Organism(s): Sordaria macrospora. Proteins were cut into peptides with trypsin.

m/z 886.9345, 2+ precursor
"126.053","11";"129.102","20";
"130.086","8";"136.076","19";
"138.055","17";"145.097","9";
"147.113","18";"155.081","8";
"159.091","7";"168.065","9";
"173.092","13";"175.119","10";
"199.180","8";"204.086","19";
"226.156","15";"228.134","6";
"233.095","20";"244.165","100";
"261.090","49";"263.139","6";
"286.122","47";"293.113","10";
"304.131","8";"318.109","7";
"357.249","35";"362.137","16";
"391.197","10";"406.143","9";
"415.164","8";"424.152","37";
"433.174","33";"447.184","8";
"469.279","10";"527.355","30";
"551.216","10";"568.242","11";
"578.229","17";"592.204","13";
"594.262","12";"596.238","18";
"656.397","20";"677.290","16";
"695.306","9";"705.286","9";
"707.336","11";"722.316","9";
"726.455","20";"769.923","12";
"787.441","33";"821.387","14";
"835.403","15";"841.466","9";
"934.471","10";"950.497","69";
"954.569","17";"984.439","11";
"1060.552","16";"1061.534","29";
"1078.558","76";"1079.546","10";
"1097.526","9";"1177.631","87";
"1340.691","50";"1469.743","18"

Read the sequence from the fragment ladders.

Charge 2+ and m/z 886.9345 put the neutral mass of the precursor at 1771.854 Da.

We read the y series from the C-terminus, starting from water plus a proton (19.018):
y1 147.113: +128.095 = K
y2 244.165: +97.052 = P
y3 357.249: +113.084 = L/I
y5 527.355: +170.106 = possibly A + V, or G + L/I (order not shown)
y6 656.397: +129.042 = E
y7 787.441: +131.044 = M
y8 950.497: +163.056 = Y
y9 1078.558: +128.061 = Q
y10 1177.631: +99.073 = V
y11 1340.691: +163.060 = Y
y12 1469.743: +129.052 = E
Whole peptide (MH+) minus the last y ion: 303.12 = possibly M(+15.99) + R (order not shown)

Series: b; read from: N-terminus; start: a proton (1.007):
b2 173.092: +172.085 = possibly A + T (order not shown)
b3 304.131: +131.039 = M
b4 433.174: +129.043 = E
b5 596.238: +163.064 = Y
b6 695.306: +99.068 = V

Together the steps give {172.085}MEYVQYME{170.106}LPK, with each open stretch written as its mass. Each L may be isoleucine.

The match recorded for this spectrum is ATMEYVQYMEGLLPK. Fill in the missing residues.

AT accounts for the 172.085 gap (calc. 172.085).
GL accounts for the 170.106 gap (calc. 170.106).
Calculated mass 1771.852 Da; observed 1771.854 Da.

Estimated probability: 99%
Fragment ions:
244.165: y2
1177.631: y10
1078.558: y9
950.497: y8
1340.691: y11
261.090: int ME
286.122: b3-H2O
424.152: int MEY
357.249: y3
433.174: b4
787.441: y7
527.355: y5
1061.534: y9-NH3
233.095: int TM
129.102: y1-H2O
656.397: y6
136.076: immonium Y
147.113: y1
596.238: b5
1469.743: y12
578.229: b5-H2O
677.290: b6-H2O
1060.552: y9-H2O
362.137: int TME
226.156: y2-H2O
173.092: b2
568.242: a5
293.113: int EY
391.197: int YVQ
145.097: a2
695.306: b6
406.143: int MEY-H2O
304.131: b3
415.164: b4-H2O
155.081: b2-H2O
130.086: y1-NH3
318.109: int MEG
263.139: int YV
228.134: int VQ